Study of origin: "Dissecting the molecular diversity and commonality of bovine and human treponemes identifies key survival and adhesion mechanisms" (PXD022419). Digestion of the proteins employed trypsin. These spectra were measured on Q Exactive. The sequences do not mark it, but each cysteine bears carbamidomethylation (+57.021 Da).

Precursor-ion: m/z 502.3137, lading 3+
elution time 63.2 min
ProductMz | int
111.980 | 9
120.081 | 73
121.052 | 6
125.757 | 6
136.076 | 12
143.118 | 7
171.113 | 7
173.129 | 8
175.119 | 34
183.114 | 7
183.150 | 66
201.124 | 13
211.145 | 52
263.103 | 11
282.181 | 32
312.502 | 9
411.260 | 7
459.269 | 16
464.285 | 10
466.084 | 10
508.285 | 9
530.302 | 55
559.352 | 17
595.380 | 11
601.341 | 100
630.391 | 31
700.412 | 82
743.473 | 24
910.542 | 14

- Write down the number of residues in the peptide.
  15 residues long.

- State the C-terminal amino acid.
  Arginine [R].

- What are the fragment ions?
  y1+ 175.119
y4+ 459.269
y5+ 530.302
y6+ 601.341
y7+ 700.412
y9+ 910.542
b2+ 201.124
b4+ 411.260
b6+ 595.380
b2-H2O+ 183.114
a2+ 173.129
int. VA-CO 143.118
int. VA 171.113
int. LP-CO 183.150
int. LP 211.145
int. PLA 282.181

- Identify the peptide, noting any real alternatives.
  LSLPLAPIVAANGIR
Confidence: high
Lower-ranked matches: none

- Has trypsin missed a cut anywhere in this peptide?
  Count: 0.

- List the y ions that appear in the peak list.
  y1, y4, y5, y6, y7 and y9.

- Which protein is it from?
  thymidine phosphorylase (pdp, S6A0K3, Treponema pedis), residues 96 to 110.

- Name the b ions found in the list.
  b2, b4 and b6.